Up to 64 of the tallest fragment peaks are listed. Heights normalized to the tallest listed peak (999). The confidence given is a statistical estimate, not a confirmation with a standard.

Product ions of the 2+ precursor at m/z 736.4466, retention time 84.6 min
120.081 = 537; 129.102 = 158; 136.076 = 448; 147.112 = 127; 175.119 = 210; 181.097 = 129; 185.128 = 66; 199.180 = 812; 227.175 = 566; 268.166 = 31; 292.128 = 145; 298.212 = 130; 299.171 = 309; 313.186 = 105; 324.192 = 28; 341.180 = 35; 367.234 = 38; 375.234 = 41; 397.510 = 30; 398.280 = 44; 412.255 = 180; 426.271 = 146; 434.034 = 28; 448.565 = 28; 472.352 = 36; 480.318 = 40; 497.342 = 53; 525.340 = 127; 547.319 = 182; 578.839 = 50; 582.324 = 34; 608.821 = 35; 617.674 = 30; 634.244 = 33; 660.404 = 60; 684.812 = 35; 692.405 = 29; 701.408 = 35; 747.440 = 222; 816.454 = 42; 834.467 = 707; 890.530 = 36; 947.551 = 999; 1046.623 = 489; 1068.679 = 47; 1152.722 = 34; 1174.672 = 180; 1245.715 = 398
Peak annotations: 175.12: y1; 375.23: y3; 547.32: y5; 660.40: y6; 747.44: y7; 834.47: y8; 947.55: y9; 1046.62: y10; 1174.67: y11; 1245.72: y12; 227.18: b2; 298.21: b3; 426.27: b4; 525.34: b5; 816.45: y8-H2O; 578.84: y11-H2O++; 199.18: a2; 497.34: a5; 185.13: int IA; 299.17: int AQV; 313.19: int IAQ; 412.26: int IAQV
Candidates, best first:
1. LIAQVISSLTASLR	high
Mods: none | Molecular formula: C65H118N18O20 | Precursor error: +1.1 ppm | Bond coverage: 10 of 13 | Precursor neutral mass: 1470.879 Da

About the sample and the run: Protein digestion was performed with trypsin. Acquisition instrument: Q Exactive HF.